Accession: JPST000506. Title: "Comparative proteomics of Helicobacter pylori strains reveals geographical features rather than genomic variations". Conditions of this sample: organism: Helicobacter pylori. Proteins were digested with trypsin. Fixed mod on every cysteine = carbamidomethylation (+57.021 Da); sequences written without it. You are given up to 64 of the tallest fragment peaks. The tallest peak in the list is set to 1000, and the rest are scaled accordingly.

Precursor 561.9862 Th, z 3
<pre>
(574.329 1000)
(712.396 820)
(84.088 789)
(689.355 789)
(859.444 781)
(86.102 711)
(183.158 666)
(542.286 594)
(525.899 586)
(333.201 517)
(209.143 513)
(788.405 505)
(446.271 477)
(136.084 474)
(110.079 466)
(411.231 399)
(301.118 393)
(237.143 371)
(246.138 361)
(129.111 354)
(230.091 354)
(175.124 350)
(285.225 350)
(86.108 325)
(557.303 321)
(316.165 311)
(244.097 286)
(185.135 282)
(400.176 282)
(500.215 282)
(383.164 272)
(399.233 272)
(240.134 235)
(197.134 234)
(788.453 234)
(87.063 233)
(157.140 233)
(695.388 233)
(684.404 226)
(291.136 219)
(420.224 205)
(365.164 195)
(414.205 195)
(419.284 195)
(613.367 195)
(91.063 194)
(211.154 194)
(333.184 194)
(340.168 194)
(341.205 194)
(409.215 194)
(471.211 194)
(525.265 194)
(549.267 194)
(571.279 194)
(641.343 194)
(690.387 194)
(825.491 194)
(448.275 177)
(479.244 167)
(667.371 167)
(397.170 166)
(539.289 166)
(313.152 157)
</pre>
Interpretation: KIANDVAIAVDQLGTR, firm
Modified residues: none
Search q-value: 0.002
Protein: Ribonucleoside-diphosphate reductase subunit alpha (nrdA, P55982)
Protein positions: 274-289
Organism: Helicobacter pylori
Order not shown by the fragments: K1-D5, G14-T15
Peak identities:
- y1, 175.124
- y3, 333.184
- y4, 446.271
- y5, 574.329
- y6, 689.355
- y7, 788.405
- y8, 859.444
- b5, 542.286
- b6, 641.343
- b7, 712.396
- b8, 825.491
- y3-NH3, 316.165
- y5-NH3, 557.303
- b5-NH3, 525.265
- b7-NH3, 695.388
- b13-H2O++, 667.371
- a3, 285.225
- a6, 613.367
- a7, 684.404
- AND internal, 301.118
- ANDV internal, 400.176
- imm. R, 129.111